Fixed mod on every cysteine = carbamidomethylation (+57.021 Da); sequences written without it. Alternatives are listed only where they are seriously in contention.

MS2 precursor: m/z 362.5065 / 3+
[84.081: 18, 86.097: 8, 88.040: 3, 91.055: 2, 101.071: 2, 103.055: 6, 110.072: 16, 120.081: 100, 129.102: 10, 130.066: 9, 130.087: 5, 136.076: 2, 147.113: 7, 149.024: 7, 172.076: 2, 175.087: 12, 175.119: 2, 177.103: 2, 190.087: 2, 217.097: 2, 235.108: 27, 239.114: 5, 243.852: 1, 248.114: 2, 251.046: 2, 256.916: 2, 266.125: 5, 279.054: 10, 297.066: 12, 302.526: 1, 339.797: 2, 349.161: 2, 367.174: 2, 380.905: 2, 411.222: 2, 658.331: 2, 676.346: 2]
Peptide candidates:
1. DFFGAHTYK [probable]
Modified residues: none
Molecular formula: C52H68N12O14
Monoisotopic mass: 1084.4978 Da
Precursor mass error: -0.1 ppm
Bond coverage: 3 of 8
Order not shown by the fragments: D1-F3, G4-H6, T7-Y8
Labelled peaks:
* 84.081 = Imm-K-17
* 88.040 = a1
* 110.072 = Imm-H
* 120.081 = Imm-F
* 129.102 = y1-18
* 130.087 = y1-17
* 136.076 = Imm-Y
* 147.113 = y1
* 235.108 = a2
* 239.114 = int(HT)
* 266.125 = int(GAH)
* 367.174 = int(GAHT)
* 411.222 = y3
* 658.331 = y6-18
* 676.346 = y6

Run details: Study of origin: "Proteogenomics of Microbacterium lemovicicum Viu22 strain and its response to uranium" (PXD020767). This one is from Microbacterium sp. LEw-1055. Sample conditions: strain: Viu22. Peptides were produced with trypsin as the protease. Tandem mass spectra were obtained on Q Exactive HF.